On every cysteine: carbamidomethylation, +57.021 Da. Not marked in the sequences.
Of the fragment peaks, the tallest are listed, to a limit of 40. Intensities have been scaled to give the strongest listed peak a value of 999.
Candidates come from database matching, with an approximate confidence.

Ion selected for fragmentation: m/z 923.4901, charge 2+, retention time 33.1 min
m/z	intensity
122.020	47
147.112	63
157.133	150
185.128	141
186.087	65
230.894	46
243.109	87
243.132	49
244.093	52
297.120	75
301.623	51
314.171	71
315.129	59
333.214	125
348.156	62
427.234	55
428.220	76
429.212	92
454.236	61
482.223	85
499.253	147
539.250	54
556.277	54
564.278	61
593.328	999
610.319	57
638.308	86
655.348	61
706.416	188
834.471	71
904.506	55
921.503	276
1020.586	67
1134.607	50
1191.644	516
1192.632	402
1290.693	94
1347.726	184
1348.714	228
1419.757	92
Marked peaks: y1 147.112 | y3 333.214 | y5 593.328 | y6 706.416 | y7 834.471 | y8 921.503 | y9 1020.586 | y10 1134.607 | y11 1191.644 | y12 1290.693 | y13 1347.726 | b2 185.128 | b3 314.171 | b4 428.220 | b5 499.253 | b6 556.277 | b7 655.348 | b5-NH3 482.223 | b6-NH3 539.250 | b7-NH3 638.308 | a2 157.133 | internal NA 186.087 | internal NAG 243.109 | internal LE 243.132 | internal EN 244.093 | internal ENA-H2O 297.120 | internal ENA 315.129 | internal PYS 348.156 | internal NVSQ 429.212
Putative IDs:
  ALENAGVGNVSQLPYSVK 0.99
Formula: C81H132N22O27
Monoisotopic mass: 1844.9632 Da
Precursor mass error: +1.3 ppm
Cleavages seen: 14 of 17
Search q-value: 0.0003
Residues whose order the peaks leave open: A1-L2, P14-Y15, S16-V17

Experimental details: The enzyme used for digestion was trypsin. MS2 spectra: HCD, acquired on Q Exactive HF.